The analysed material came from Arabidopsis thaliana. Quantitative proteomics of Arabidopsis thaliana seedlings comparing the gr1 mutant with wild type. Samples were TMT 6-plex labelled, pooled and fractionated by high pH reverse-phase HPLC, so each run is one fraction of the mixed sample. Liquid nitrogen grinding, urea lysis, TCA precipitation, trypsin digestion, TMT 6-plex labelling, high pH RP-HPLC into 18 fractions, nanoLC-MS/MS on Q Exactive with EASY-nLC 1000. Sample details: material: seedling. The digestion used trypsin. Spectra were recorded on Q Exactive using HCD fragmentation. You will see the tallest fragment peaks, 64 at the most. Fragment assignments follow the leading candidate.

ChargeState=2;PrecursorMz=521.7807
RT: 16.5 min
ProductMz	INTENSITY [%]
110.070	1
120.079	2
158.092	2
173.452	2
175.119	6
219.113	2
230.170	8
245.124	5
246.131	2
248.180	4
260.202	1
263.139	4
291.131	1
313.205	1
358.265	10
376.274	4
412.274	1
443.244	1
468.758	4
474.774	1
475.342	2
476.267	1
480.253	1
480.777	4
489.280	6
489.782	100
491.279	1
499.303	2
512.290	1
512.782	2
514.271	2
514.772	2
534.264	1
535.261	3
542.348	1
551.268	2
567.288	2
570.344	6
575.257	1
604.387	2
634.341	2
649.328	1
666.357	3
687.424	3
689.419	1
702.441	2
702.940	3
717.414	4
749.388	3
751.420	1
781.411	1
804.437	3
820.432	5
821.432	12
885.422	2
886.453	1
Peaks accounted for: y1 +R = 175.119; y4 +AFS = 480.253; y5 +S = 567.288; y6 +V = 666.357; b4 = 634.341; b5 +F = 781.411; y1-NH3 = 158.092; y2-NH3 = 245.124; y6-NH3 = 649.328; b2-CH4SO = 412.274; b3-CH4SO = 499.303; b4-CH4SO = 570.344; b5-CH4SO = 717.414; parent-CH4SO++ = 489.782; immonium F = 120.079; cleaved tag = 230.170
Best hit: (tmt)-M(ox)VSAFSR (fairly confident, 90%)
PTMs: a TMT 6/10/11-plex tag on the N-terminus and oxidation on M1
Calculated mass: 1041.5480 Da
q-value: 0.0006
Neutral mass: 1041.547 Da
Order not shown by the fragments: none